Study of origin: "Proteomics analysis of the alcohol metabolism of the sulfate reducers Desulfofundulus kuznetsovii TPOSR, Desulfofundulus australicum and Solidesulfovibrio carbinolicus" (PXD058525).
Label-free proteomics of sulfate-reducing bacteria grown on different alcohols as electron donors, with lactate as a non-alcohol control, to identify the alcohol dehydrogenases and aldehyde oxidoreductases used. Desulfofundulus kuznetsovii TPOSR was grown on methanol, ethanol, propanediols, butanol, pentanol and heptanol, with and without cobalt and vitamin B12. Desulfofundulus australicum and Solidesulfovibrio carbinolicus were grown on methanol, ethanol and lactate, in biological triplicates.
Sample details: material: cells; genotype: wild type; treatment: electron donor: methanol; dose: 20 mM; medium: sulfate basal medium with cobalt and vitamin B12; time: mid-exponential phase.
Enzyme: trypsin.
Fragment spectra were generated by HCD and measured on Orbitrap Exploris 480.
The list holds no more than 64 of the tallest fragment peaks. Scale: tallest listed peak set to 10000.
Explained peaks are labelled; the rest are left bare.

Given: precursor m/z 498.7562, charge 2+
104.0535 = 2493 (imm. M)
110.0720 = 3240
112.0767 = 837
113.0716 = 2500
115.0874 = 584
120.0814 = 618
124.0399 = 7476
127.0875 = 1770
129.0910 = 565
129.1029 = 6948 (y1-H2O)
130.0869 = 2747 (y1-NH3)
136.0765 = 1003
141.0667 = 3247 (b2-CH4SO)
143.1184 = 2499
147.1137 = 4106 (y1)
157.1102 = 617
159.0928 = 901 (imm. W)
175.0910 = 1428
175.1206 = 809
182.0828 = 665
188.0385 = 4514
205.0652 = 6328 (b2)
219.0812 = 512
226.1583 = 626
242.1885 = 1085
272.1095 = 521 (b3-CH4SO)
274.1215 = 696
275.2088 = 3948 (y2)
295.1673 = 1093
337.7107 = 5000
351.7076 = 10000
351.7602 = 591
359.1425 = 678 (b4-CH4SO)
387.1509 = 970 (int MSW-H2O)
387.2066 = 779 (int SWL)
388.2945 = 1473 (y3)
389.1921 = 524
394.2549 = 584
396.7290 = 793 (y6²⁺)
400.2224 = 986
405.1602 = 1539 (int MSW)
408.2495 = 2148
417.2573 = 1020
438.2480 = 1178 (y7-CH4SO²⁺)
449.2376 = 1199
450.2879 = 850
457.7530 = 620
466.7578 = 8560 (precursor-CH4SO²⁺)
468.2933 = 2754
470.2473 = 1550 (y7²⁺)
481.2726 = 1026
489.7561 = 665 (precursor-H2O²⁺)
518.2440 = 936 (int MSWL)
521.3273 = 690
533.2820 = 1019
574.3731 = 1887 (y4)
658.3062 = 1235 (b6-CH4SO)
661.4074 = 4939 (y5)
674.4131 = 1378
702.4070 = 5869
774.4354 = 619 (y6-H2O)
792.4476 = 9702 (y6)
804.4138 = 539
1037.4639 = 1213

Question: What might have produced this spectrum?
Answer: GM[Oxidation]MSWLKK (0.99)

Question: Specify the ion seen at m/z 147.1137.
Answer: m/z 147.1137 is due to y1, that is, the last residue (K), charge 1+.